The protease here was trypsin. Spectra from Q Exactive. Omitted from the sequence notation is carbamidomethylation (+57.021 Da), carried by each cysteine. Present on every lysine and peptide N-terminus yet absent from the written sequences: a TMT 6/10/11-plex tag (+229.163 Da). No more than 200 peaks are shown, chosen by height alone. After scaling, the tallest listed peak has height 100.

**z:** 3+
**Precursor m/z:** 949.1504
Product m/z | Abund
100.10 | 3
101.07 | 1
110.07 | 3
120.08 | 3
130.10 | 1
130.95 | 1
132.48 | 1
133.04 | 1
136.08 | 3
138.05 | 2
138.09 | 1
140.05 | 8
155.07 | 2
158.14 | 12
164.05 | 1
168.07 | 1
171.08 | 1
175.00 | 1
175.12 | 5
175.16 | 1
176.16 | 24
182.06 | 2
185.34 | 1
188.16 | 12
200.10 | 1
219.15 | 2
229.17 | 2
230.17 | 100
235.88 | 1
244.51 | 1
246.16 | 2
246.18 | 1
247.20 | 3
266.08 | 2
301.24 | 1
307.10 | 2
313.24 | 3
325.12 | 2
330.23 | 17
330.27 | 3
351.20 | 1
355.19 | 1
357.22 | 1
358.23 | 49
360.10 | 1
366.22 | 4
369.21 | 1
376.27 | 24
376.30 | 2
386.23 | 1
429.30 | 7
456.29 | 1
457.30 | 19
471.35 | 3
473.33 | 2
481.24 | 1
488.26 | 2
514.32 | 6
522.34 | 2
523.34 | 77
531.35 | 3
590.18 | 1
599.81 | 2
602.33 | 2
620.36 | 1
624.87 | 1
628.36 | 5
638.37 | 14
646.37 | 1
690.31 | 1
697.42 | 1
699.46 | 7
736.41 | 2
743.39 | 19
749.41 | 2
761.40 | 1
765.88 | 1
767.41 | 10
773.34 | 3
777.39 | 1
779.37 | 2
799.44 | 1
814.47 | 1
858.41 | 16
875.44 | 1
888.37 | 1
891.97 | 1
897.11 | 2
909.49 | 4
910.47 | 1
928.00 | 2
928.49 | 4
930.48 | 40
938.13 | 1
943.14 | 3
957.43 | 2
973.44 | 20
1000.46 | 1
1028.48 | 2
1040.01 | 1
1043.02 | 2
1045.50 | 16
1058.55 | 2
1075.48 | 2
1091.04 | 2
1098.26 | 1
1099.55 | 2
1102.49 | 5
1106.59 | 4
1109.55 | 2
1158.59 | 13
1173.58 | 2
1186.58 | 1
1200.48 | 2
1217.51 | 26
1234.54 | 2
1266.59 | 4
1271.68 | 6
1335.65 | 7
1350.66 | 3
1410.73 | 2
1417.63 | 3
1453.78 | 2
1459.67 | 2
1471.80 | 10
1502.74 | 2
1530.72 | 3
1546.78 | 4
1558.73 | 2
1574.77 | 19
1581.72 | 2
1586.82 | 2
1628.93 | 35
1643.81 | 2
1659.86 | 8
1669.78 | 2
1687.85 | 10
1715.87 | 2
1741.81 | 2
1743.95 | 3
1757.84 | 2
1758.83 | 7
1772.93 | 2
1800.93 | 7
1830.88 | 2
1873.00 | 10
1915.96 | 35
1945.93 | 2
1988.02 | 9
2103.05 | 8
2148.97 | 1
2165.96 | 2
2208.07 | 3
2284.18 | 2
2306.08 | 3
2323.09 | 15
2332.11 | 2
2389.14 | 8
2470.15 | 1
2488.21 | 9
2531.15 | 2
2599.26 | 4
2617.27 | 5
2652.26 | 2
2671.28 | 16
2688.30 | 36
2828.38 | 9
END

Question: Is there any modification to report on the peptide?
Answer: No, nothing to report.

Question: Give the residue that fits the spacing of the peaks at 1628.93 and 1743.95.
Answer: Gap of 115.02 observed, consistent with residue mass 115.03 for aspartate (D).

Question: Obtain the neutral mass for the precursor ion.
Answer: With 1.00728 as the proton mass, (m/z − 1.00728) × 3 = 2844.429 Da.

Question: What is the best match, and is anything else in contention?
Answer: {"QVGNDDDEDKILDYEDFK": "99%"}

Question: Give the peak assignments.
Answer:
y1 376.27
y2 523.34
y3 638.37
y4 767.41
y5 930.48
y6 1045.50
y7 1158.59
y8 1271.68
y9 1628.93
y10 1743.95
y11 1873.00
y12 1988.02
y13 2103.05
y14(2+) 1109.55
y15 2332.11
y16 2389.14
y17 2488.21
b1 358.23
b2 457.30
b3 514.32
b4 628.36
b5 743.39
b6 858.41
b7 973.44
b8 1102.49
b9 1217.51
b10 1574.77
b11 1687.85
b12 1800.93
b13 1915.96
b14(2+) 1040.01
b15 2208.07
b16 2323.09
b17 2470.15
y3-H2O 620.36
y4-H2O 749.41
y6-NH3 1028.48
y11-H2O(2+) 928.00
y11-NH3(2+) 928.49
y13-H2O(2+) 1043.02
b9-NH3 1200.48
b10-NH3(2+) 779.37
b12-H2O(2+) 891.97
b16-NH3 2306.08
a1 330.23
a2 429.30
a10 1546.78
a11 1659.86
a12 1772.93
precursor-H2O(3+) 943.14
int(DDE) 360.10
int(KI) 471.35
int(EDK) 602.33
int(DKIL) 699.46
immonium Q 101.07
immonium F 120.08
immonium Y 136.08
intact tag 230.17

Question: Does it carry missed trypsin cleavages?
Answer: 1: after K10.

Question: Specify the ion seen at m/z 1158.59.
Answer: What appears at m/z 1158.59 is y7, namely the last 7 residues (LDYEDFK), charge 1+.

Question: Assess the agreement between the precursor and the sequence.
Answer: theoretical_mz=949.1497; error=+0.7 ppm.

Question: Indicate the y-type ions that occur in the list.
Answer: y1, y2, y3, y4, y5, y6, y7, y8, y9, y10, y11, y12, y13, y14, y15, y16 and y17.